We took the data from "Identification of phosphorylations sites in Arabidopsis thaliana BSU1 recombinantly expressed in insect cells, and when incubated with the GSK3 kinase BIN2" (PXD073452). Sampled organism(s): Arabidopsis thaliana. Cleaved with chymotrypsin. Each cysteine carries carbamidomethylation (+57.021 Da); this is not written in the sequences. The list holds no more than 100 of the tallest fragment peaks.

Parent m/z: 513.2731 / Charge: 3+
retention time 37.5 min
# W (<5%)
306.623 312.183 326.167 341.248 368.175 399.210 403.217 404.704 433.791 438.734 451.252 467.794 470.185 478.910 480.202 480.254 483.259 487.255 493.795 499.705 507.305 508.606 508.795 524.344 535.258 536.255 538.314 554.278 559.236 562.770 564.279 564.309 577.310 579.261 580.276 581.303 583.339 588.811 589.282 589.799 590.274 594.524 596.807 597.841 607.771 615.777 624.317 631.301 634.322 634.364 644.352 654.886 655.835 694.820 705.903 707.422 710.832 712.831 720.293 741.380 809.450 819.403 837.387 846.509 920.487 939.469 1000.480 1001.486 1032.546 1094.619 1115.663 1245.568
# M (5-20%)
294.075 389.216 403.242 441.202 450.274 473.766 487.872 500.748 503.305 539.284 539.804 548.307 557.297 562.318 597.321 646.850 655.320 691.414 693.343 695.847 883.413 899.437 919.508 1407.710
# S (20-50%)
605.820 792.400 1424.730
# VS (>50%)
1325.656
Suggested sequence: LVDPLTHQVKICD
Est. probability: 0.50
Other candidates: LVDPLTHQVKLCD, probability 0.50
The I/L forms fit the peaks equally well.
Assignments (first sequence): [(1325.656, "y11"), (1424.730, "y12"), (605.820, "y10++"), (1407.710, "y12-NH3"), (557.297, "y9++"), (899.437, "y7"), (500.748, "y8++"), (294.075, "y2"), (577.310, "int. PLTHQ"), (634.322, "y5"), (596.807, "y10-H2O++"), (480.254, "int. LTHQ"), (1001.486, "y8 iso1"), (1000.480, "y8"), (538.314, "b5"), (535.258, "y4")]